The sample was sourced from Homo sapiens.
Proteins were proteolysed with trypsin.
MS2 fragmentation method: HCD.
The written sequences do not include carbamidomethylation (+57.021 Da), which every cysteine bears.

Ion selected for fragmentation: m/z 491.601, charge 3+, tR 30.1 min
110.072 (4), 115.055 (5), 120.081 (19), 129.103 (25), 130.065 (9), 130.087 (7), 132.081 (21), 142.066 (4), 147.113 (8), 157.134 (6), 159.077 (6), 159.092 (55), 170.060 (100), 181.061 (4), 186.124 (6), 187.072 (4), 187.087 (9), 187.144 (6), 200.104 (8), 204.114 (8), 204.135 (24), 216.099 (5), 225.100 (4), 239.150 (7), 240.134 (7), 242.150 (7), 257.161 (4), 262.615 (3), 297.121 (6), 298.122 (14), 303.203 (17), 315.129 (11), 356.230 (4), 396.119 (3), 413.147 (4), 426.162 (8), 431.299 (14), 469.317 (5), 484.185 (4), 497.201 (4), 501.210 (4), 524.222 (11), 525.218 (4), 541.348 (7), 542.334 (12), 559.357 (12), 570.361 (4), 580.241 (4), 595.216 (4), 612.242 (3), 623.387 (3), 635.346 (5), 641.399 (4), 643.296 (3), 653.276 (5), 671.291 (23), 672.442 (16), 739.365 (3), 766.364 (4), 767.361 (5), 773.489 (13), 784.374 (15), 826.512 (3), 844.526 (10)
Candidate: WQDAQATLQKKR
Certainty: 90%
Could also be: n/a
Molecular formula: C64H105N21O19
Theoretical neutral mass: 1471.7896 Da
Intensity explained: 23%
Cleavages seen: 5 of 11
Source protein: Sorting nexin-1 (SNX1, Q13596)
Protein positions: 420-431
Protein's organism: Homo sapiens
Ions assigned: 431.299 y(3) +KKR | 559.357 y(4) +Q | 672.442 y(5) +L | 773.489 y(6) +T | 844.526 y(7) +A | 541.348 y(4)-H2O | 542.334 y(4)-NH3 | 826.512 y(7)-H2O | 635.346 y(11)-NH3++ | 159.092 imm. W